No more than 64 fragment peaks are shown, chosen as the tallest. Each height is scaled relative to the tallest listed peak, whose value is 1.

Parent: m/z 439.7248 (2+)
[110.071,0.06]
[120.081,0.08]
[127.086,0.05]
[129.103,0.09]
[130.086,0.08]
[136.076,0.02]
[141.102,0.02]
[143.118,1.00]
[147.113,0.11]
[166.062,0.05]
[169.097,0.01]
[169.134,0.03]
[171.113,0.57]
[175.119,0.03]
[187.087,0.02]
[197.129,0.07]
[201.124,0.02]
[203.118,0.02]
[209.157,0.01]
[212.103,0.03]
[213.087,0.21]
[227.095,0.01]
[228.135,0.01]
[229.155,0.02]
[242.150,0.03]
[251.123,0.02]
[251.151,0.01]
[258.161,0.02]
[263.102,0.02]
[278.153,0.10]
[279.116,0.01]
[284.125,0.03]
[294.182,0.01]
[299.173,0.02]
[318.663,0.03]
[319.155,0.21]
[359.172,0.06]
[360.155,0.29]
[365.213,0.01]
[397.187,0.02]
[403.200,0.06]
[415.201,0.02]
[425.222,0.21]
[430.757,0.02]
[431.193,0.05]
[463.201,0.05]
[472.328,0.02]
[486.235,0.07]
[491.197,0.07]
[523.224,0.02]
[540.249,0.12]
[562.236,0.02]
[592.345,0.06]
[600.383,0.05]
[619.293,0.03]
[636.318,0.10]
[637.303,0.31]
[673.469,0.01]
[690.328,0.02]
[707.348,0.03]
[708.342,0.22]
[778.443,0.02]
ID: GLAPN(+0.98)FMK, weak / GIAPN(+0.98)FMK, weak
The I/L forms fit the peaks equally well.
Precursor neutral mass: 877.435 Da
Explained peaks (best match): a2 at 143.118; b2 at 171.113; y5 at 637.303; internal PN(+0.98)F at 360.155; y6 at 708.342; internal PN(+0.98) at 213.087; y3 at 425.222; y5^2+ at 319.155; y4 at 540.249; y1 at 147.113; y2 at 278.153; y1-18 at 129.103; y1-17 at 130.086; imm F at 120.081; internal PN(+0.98)FM at 491.197; internal APN(+0.98)F at 431.193; b3 at 242.150; internal APN(+0.98) at 284.125; internal FM-28 at 251.123; internal AP-28 at 141.102; y4-17 at 523.224; internal N(+0.98)F at 263.102; internal AP at 169.097; internal FM at 279.116

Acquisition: This one is from Homo sapiens. Enzyme: trypsin. Fragmentation by HCD.